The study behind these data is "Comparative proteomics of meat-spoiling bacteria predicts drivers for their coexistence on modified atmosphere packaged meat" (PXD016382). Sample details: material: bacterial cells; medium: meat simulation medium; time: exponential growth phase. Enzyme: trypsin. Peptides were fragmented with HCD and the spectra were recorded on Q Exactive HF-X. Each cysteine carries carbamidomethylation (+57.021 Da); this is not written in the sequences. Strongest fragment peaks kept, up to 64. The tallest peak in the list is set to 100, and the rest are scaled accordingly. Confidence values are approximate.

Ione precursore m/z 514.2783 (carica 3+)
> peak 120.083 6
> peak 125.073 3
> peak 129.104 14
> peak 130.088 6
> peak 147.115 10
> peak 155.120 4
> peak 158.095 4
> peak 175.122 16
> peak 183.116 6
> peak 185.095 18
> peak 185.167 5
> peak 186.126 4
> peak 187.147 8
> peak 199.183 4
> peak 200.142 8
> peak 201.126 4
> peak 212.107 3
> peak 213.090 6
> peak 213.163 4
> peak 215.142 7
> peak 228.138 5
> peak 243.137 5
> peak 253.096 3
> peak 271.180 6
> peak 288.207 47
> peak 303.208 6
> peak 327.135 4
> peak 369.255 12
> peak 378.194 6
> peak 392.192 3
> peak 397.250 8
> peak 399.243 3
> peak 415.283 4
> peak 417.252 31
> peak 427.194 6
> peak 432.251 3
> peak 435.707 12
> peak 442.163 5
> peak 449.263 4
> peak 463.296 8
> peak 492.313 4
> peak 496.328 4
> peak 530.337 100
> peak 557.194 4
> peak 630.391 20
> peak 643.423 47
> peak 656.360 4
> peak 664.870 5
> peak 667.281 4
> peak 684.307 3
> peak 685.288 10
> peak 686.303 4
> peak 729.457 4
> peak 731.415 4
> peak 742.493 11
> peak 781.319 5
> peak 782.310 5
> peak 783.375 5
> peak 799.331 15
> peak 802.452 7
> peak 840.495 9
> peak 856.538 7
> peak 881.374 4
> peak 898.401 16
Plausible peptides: {"DPNDDKNVIIEIR": 0.99}
PTMs: none
Elemental formula: C65H109N19O24
Calculated mass: 1539.7893 Da
Explained intensity: 65%
From protein: Peptide chain release factor 1 (prfA, A0A1D2KDG6)
Species: Brochothrix thermosphacta
Identified fragments: 175.122 = y1, 288.207 = y2, 417.252 = y3, 530.337 = y4, 643.423 = y5, 742.493 = y6, 856.538 = y7, 664.870 = y11²⁺, 213.090 = b2, 327.135 = b3, 442.163 = b4, 557.194 = b5, 685.288 = b6, 799.331 = b7, 898.401 = b8, 158.095 = y1-NH3, 271.180 = y2-NH3, 399.243 = y3-H2O, 656.360 = y11-NH3²⁺, 667.281 = b6-H2O, 781.319 = b7-H2O, 782.310 = b7-NH3, 881.374 = b8-NH3, 185.095 = a2, 185.167 = internal VI-CO, 212.107 = internal PN, 213.163 = internal VI, 215.142 = internal IE-CO, 243.137 = internal IE, 684.307 = internal PNDDKN